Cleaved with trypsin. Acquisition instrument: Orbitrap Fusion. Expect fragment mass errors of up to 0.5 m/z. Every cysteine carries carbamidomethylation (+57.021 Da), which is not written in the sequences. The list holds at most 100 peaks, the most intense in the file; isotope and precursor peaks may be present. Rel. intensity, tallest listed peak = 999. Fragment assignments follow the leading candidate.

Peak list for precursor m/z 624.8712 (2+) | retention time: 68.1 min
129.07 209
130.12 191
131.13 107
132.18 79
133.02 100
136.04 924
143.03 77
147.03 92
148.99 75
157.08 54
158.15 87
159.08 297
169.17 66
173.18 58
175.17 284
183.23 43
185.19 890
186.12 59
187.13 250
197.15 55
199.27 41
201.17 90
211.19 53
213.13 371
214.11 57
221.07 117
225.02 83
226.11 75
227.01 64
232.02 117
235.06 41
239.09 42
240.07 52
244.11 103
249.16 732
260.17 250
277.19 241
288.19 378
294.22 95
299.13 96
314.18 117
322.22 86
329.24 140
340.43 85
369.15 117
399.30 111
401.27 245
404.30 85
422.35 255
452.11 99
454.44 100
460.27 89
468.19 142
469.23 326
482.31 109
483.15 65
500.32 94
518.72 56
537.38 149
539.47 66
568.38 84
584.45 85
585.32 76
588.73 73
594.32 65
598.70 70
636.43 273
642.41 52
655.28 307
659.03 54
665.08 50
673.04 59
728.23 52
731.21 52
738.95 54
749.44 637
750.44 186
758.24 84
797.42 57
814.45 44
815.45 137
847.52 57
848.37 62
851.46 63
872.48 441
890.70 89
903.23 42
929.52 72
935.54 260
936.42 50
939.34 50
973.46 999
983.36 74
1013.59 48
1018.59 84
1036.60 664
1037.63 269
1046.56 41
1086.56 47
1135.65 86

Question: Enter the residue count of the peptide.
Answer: It has 10 residues.

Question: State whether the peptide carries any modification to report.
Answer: No, nothing to report.

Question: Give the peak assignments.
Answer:
129.07  y1-18
147.03  y1
159.08  imm(W)
185.19  a2
213.13  b2
277.19  y2-17
294.22  y2
314.18  b3
404.30  y3-18
422.35  y3
468.19  y7^2
482.31  b4-18
500.32  b4
537.38  y4
568.38  y9^2
636.43  y5
749.44  y6
750.44  y6+i
935.54  y7
936.42  y7+i
1018.59  y8-18
1036.60  y8
1037.63  y8+i
1135.65  y9

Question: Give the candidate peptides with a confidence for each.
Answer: IVTWLVDKFK
ID confidence: 99%
Could also be: none